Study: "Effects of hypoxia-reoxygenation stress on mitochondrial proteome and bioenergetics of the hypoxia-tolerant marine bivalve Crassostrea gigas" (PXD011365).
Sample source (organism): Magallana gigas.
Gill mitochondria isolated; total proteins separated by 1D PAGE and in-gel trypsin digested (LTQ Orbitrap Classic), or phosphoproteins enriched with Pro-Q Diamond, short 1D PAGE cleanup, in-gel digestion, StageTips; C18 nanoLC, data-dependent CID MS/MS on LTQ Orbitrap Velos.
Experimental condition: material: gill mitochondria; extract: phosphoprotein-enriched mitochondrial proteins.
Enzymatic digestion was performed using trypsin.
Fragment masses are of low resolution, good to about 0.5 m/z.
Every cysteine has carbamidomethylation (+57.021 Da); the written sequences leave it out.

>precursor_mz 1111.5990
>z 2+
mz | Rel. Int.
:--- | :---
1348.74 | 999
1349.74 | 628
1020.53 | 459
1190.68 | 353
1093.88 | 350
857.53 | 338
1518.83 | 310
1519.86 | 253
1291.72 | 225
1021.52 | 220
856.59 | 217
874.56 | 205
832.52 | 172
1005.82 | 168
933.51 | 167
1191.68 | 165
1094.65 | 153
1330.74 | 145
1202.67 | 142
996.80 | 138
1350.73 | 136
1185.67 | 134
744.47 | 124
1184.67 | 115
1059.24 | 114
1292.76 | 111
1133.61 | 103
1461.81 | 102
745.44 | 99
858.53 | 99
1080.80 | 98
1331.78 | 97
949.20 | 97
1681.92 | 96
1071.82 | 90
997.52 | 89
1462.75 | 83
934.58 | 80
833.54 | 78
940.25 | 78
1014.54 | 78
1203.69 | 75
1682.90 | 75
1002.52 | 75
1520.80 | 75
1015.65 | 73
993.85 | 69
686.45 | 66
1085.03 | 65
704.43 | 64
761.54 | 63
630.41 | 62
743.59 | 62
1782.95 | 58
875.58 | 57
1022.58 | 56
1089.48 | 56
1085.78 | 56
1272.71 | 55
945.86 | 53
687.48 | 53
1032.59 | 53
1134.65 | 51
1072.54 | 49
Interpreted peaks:
* 630.41 = y5
* 745.44 = y6
* 832.52 = y7
* 933.51 = y8
* 1020.53 = y9
* 1133.61 = y10
* 1190.68 = y11
* 1291.72 = y12
* 1348.74 = y13
* 1461.81 = y14
* 1518.83 = y15
* 1681.92 = y16
* 1782.95 = y17
* 949.20 = y18++
* 1005.82 = y19++
* 704.43 = b6
* 761.54 = b7
* 874.56 = b8
* 1032.59 = b10
* 1202.67 = b12
* 1002.52 = y9-H2O
* 1330.74 = y13-H2O
* 996.80 = y19-H2O++
* 686.45 = b6-H2O
* 743.59 = b7-H2O
* 744.47 = b7-NH3
* 856.59 = b8-H2O
* 857.53 = b8-NH3
* 1014.54 = b10-H2O
* 1072.54 = b11-NH3
* 1184.67 = b12-H2O
* 1185.67 = b12-NH3
* 1272.71 = b13-NH3
* 833.54 = y7 isotope
* 858.53 = b8-NH3 isotope
* 875.58 = b8 isotope
* 934.58 = y8 isotope
* 1021.52 = y9 isotope
* 1134.65 = y10 isotope
* 1191.68 = y11 isotope
* 1203.69 = b12 isotope
* 1292.76 = y12 isotope
* 1331.78 = y13-H2O isotope
* 1349.74 = y13 isotope
* 1462.75 = y14 isotope
* 1519.86 = y15 isotope
* 1682.90 = y16 isotope
Candidate: VIINTYGIGTGLSTSDQELLK
Match confidence: almost certain, 99%
Not ruled out: n/a
Mods: none | Precursor error: -0.3 ppm | Bond coverage: 15 of 20 | Protein match: VWFA and cache domain-containing protein 1 (CGI_10013134, K1Q5Q0) | Position in protein: 335-355 | Protein's organism: Magallana gigas | Order not shown by the fragments: V1-I2, Q17-K21